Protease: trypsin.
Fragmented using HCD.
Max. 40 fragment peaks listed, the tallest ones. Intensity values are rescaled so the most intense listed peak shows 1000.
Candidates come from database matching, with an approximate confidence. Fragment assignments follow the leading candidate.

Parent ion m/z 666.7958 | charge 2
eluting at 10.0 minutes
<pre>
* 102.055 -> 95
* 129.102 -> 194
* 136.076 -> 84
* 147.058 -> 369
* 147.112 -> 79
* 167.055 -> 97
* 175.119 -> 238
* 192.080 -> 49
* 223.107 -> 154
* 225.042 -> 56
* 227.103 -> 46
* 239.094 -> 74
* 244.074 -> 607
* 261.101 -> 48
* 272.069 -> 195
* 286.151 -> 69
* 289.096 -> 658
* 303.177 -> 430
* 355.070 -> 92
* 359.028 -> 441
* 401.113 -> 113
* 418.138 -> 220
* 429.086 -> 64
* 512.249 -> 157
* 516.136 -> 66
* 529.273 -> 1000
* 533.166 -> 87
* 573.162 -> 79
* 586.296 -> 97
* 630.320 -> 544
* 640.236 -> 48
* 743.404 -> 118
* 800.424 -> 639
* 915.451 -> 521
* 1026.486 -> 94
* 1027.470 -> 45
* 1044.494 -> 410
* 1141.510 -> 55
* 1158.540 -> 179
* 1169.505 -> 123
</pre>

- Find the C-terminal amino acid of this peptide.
  Residue: arginine (R).

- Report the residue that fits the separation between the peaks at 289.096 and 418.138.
  The peaks are 129.042 apart, matching glutamate (E) with residue mass 129.043.

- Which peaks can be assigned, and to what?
  529.27 [y4]; 289.10 [b2]; 800.42 [y7]; 630.32 [y5]; 915.45 [y8]; 303.18 [y2]; 1044.49 [y9]; 147.06 [a1]; 175.12 [y1]; 418.14 [b3]; 272.07 [b2-NH3]; 1158.54 [y10]; 512.25 [y4-NH3]; 743.40 [y6]; 401.11 [b3-NH3]; 102.06 [imm. E]; 1026.49 [y9-H2O]; 533.17 [b4]; 573.16 [b5-NH3]; 286.15 [y2-NH3]; 516.14 [b4-NH3]; 1141.51 [y10-NH3]; 261.10 [a2]; 227.10 [int(PE)]; 1027.47 [y9-NH3]

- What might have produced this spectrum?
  {"(+43.01)-MNEDGLTPEQR": "secure"}